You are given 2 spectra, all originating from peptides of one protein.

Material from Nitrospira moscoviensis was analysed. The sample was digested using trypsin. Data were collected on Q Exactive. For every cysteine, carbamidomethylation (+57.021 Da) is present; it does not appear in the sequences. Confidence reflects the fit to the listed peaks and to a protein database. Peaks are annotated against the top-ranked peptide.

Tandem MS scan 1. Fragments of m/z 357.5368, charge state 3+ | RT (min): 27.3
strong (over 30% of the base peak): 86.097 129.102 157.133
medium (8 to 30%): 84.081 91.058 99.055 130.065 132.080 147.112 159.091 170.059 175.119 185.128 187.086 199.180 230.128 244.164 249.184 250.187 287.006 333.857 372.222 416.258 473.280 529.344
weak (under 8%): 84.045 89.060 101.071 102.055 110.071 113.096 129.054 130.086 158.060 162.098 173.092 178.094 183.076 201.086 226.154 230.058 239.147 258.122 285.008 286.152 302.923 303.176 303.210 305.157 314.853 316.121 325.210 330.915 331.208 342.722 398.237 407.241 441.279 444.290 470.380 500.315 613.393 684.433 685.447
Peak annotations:
  84.045 immonium E-18
  84.081 immonium K-17
  86.097 immonium L/I
  102.055 immonium E
  129.102 y1-18
  130.086 y1-17
  147.112 y1
  159.091 immonium W
  226.154 y2-18
  230.128 a2
  244.164 y2
  258.122 b2
  333.857 y9^3
  342.722 y7^2
  372.222 y4
  398.237 y8-18^2
  407.241 y8^2
  500.315 y5
  613.393 y6
  684.433 y7
Peptide candidates:
* AWEALKGAPK, 0.99

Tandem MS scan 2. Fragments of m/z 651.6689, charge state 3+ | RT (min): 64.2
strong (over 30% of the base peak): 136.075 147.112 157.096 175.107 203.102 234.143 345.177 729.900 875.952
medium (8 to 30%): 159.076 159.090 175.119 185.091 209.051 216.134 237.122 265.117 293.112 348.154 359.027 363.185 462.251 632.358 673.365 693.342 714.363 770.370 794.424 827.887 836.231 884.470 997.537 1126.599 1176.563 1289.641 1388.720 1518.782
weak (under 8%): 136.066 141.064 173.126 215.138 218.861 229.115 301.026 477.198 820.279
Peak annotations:
  136.075 immonium Y
  147.112 y1
  175.107 a2
  185.091 b2-18
  203.102 b2
  216.134 y2-18
  229.115 internal-VE
  234.143 y2
  237.122 internal-TY-28
  265.117 internal-TY
  293.112 internal-YE
  345.177 y3-18
  348.154 b3-18
  363.185 y3
  462.251 y4
  477.198 b4-18
  632.358 y6
  729.900 y13^2
  794.424 y14^2
  875.952 y15^2
Peptide candidates:
* TTYEIMRPESIGLVESK, 0.99

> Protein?
2-isopropylmalate synthase (leuA, A0A0K2G8K3).

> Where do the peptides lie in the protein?
AWEALKGAPK (84-93), TTYEIMRPESIGLVESK (309-325).

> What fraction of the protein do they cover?
Of 514 residues, they cover 27 (5%).